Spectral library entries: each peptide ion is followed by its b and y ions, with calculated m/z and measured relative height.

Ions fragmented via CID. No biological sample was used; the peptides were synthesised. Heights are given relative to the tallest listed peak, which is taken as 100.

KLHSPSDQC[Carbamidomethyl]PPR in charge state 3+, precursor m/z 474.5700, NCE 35
175.119 6 y1
185.116 7 y3²⁺
190.126 1 b3²⁺
242.186 3 b2
265.131 8 y4²⁺
272.172 9 y2
282.169 1 b5²⁺
325.685 6 b6²⁺
329.160 7 y5²⁺
369.224 100 y3
379.245 16 b3
383.198 42 b7²⁺
386.674 2 y6²⁺
430.190 6 y7²⁺
447.227 35 b8²⁺
466.277 14 b4
478.716 1 y8²⁺
522.232 32 y9²⁺
527.243 54 b9²⁺
529.255 45 y4
563.330 1 b5
575.769 3 b10²⁺
590.762 8 y10²⁺
624.296 2 b11²⁺
647.304 6 y11²⁺
650.362 3 b6
657.314 20 y5
765.389 9 b7
772.341 5 y6
859.373 3 y7
893.448 5 b8
956.425 1 y8
1043.458 1 y9
1053.478 2 b9

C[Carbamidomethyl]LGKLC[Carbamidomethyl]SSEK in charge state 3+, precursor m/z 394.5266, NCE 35
147.113 3 y1
182.097 1 y3²⁺
225.613 1 y4²⁺
230.123 2 b4²⁺
274.122 11 b2
276.155 1 y2
286.665 1 b5²⁺
305.629 1 y5²⁺
331.143 2 b3
362.171 6 y6²⁺
363.187 2 y3
366.680 3 b6²⁺
410.196 1 b7²⁺
426.218 3 y7²⁺
450.219 6 y4
454.729 100 y8²⁺
459.238 2 b4
511.271 22 y9²⁺
518.234 5 b9²⁺
572.323 1 b5
610.250 3 y5
723.334 4 y6
732.353 1 b6
819.385 1 b7
851.429 1 y7
906.417 1 b8
908.451 1 y8

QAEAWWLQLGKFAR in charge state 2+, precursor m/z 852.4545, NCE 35
246.156 1 y2
329.146 5 b3
393.224 19 y3
400.183 4 b4
410.245 1 y7²⁺
466.787 1 y8²⁺
521.319 11 y4
559.827 9 y9²⁺
578.341 52 y5
586.262 5 b5
652.867 15 y10²⁺
656.346 1 b11²⁺
688.385 34 y11²⁺
691.425 41 y6
729.880 2 b12²⁺
752.907 29 y12²⁺
765.399 1 b13²⁺
772.341 7 b6
788.425 10 y13²⁺
819.484 69 y7
885.425 5 b7
932.568 81 y8
1013.484 4 b8
1118.647 100 y9
1126.568 6 b9
1183.589 4 b10
1304.726 35 y10
1311.684 3 b11
1375.763 17 y11
1458.753 2 b12
1504.806 6 y12
1529.790 4 b13
1575.843 1 y13